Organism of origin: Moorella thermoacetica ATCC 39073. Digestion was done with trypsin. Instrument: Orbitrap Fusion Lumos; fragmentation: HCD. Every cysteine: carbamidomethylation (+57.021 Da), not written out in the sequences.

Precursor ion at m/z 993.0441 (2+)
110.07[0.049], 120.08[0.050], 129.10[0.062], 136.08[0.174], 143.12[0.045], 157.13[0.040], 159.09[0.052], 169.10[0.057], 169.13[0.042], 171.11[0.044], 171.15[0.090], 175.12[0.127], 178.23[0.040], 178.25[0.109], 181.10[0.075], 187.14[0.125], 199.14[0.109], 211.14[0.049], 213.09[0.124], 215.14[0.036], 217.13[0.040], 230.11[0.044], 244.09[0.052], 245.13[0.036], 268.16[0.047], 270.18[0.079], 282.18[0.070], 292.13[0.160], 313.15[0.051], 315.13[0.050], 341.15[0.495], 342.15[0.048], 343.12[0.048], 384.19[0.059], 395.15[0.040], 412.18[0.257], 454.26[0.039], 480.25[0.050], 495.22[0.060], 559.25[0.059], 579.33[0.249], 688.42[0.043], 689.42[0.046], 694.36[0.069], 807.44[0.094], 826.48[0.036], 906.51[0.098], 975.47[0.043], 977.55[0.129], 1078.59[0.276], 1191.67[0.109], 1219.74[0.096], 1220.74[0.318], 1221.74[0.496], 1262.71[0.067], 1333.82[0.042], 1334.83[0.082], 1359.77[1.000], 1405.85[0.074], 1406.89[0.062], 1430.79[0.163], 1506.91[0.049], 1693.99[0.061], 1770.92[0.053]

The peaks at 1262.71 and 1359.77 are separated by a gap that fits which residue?
The gap is 97.06, which matches proline (P), residue mass 97.05.

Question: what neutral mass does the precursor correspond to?
1984.074 Da, the result of (m/z minus 1.00728) times 2.

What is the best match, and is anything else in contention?
TIPDQAPALTAVIDVAAYR
Confidence: confident
Alternative assignments: none

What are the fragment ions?
136.08 [immonium Y]; 143.12 [internal AV-CO]; 169.10 [internal AP]; 171.11 [internal AV]; 175.12 [y_1]; 187.14 [a_2]; 211.14 [internal IP]; 213.09 [internal PD]; 215.14 [b_2]; 244.09 [internal DQ]; 282.18 [internal PAL]; 315.13 [internal DQA]; 341.15 [internal PDQ]; 412.18 [internal PDQA]; 454.26 [internal PALTA]; 480.25 [y_4]; 579.33 [y_5]; 694.36 [y_6]; 807.44 [y_7]; 906.51 [y_8]; 977.55 [y_9]; 1078.59 [y_10]; 1191.67 [y_11]; 1262.71 [y_12]; 1359.77 [y_13]; 1430.79 [y_14]; 1770.92 [y_17]

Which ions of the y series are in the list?
y1, y4, y5, y6, y7, y8, y9, y10, y11, y12, y13, y14 and y17.

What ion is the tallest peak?
Peak m/z 1359.77 -> y_13: the last 13 residues (PALTAVIDVAAYR), charge 1+.

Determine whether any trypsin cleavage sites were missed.
No, none.

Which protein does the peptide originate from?
DUF2344 domain-containing protein (Moth_0555, Q2RL04), residues 97 to 115 (other genes whose proteins hold it: 3).